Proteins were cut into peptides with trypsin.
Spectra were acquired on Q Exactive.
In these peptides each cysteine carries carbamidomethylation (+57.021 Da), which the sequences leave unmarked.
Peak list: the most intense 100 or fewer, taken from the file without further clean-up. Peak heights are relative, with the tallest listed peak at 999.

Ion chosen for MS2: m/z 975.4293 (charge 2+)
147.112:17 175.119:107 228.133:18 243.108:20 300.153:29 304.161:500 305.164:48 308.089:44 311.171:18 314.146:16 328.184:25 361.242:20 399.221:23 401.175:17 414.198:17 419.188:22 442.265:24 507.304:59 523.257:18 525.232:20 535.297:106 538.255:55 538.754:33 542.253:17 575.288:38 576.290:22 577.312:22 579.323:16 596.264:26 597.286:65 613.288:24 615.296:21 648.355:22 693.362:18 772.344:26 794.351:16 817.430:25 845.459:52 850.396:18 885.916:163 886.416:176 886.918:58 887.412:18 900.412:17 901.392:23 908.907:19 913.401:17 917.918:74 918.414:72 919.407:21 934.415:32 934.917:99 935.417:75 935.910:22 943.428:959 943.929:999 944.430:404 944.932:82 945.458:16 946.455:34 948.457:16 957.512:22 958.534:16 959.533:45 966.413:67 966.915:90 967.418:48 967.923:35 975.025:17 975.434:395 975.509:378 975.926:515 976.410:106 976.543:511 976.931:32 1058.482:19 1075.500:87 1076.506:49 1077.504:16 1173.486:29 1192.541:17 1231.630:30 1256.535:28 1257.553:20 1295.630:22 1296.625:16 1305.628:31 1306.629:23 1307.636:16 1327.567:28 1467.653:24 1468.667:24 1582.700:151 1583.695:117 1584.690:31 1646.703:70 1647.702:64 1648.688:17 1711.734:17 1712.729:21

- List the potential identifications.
  DALNQAM[Oxidation]DEELERDER (99%)

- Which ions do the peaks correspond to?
  175.119 y1, 304.161 y2, 419.188 y3, 575.288 y4, 817.430 y6, 946.455 y7, 1075.500 y8, 538.255 y8(2+), 917.918 y15(2+), 300.153 b3, 414.198 b4, 542.253 b5, 613.288 b6, 1646.703 b14, 401.175 y3-H2O, 1058.482 y8-NH3, 1173.486 y9-NH3, 885.916 y15-CH4SO(2+), 908.907 y15-H2O(2+), 525.232 b5-NH3, 596.264 b6-NH3, 1582.700 b14-CH4SO, 1711.734 b15-CH4SO, 943.428 prec-CH4SO(2+), 966.413 prec-H2O(2+), 966.915 prec-NH3(2+), 975.434 prec(2+), 314.146 internal-NQA, 305.164 y2 13C, 538.754 y8(2+) 13C, 576.290 y4 13C, 886.416 y15-CH4SO(2+) 13C, 886.918 y15-CH4SO(2+) 13C2, 887.412 y15-CH4SO(2+) 13C3, 918.414 y15(2+) 13C, 943.929 prec-CH4SO(2+) 13C, 944.430 prec-CH4SO(2+) 13C2, 944.932 prec-CH4SO(2+) 13C3, 967.418 prec-NH3(2+) 13C, 967.923 prec-NH3(2+) 13C2, 1076.506 y8 13C, 1077.504 y8 13C2, 1583.695 b14-CH4SO 13C, 1584.690 b14-CH4SO 13C2, 1647.702 b14 13C, 1712.729 b15-CH4SO 13C

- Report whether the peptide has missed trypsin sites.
  missed=1; after R13.

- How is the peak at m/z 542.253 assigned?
  At m/z 542.253 the ion is b5, which denotes the first 5 residues (DALNQ), charge 1+.

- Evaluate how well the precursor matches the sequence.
  Expected m/z 975.4289; deviation +0.4 ppm.

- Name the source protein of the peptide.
  Pyruvate dehydrogenase E1 component subunit beta (pdhb, Q7T368), residues 37 to 52.